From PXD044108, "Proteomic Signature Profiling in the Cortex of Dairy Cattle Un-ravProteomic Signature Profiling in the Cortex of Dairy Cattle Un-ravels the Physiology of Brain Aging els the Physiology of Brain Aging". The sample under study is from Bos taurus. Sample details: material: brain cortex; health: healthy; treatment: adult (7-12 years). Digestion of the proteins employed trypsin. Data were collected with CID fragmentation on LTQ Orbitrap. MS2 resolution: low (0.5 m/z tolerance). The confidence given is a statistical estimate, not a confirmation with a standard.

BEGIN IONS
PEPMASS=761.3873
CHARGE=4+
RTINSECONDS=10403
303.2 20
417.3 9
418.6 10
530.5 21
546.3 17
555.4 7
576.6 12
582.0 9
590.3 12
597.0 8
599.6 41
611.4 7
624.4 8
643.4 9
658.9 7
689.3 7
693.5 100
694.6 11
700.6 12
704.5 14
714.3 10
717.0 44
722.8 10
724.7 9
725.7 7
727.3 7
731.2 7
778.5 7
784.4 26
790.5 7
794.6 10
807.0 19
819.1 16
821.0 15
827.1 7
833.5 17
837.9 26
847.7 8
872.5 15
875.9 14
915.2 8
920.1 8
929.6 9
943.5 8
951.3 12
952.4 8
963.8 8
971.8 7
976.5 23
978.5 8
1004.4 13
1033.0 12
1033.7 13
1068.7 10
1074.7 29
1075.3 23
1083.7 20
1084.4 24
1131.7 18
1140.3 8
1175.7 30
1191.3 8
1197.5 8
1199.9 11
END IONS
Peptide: PADEISVDRDVPWGVDSLITLAFQDQR
Certainty: high
Modified residues: none | Precursor mass error: +3.5 ppm | Backbone bonds with an ion: 10 of 26 | Species: Bos taurus
Fragment matches: 303.2 -> y2, 546.3 -> y4, 599.6 -> b11²⁺, 693.5 -> y5, 694.6 -> y5+i, 819.1 -> b15²⁺, 920.1 -> b17²⁺, 976.5 -> b18²⁺, 978.5 -> y8, 1033.0 -> b19²⁺, 1074.7 -> b20-H2O²⁺ or y9-NH3, 1083.7 -> b20²⁺, 1140.3 -> b21²⁺, 1175.7 -> b22²⁺, 1197.5 -> b11